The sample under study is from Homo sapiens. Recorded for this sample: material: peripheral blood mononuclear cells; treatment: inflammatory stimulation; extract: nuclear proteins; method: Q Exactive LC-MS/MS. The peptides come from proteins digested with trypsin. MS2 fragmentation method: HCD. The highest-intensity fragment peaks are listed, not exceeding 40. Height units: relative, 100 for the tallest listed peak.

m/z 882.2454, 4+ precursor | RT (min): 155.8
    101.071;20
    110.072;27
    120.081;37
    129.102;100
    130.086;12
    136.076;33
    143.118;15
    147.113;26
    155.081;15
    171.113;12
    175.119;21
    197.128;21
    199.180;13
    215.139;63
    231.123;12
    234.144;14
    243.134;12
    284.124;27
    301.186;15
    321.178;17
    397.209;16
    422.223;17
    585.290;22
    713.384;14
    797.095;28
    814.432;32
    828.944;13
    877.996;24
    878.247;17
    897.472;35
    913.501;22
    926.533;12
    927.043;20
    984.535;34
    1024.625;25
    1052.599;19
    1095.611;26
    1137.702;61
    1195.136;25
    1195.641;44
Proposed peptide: EIQTAVRLLLPGELAKHAVSEGTKAVTKYTSSK (strong)
Modified residues: none
Precursor mass error: -1.2 ppm
Cleavages seen: 15 of 32
Stretches of unproven order: E1-I2, T4-L9, P11-K16, A18-K24
Explained peaks: 147.113 (y1); 234.144 (y2); 321.178 (y3); 422.223 (y4); 585.290 (y5); 713.384 (y6); 814.432 (y7); 913.501 (y8); 984.535 (y9); 828.944 (y16++); 897.472 (y17++); 1195.136 (y23++); 797.095 (y23+++); 1052.599 (y30+++); 243.134 (b2); 1024.625 (b9); 1137.702 (b10); 129.102 (y1-H2O); 130.086 (y1-NH3); 1095.611 (y10-NH3); 926.533 (b17-H2O++); 927.043 (b17-NH3++); 215.139 (a2); 877.996 (prec-NH3++++); 143.118 (int AV-CO); 155.081 (int PG); 171.113 (int AV); 284.124 (int PGE); 301.186 (int TKA); 397.209 (int LPGE); 101.071 (immonium Q); 110.072 (immonium H); 136.076 (immonium Y); 878.247 (prec-NH3++++ isotope); 1195.641 (y23++ isotope)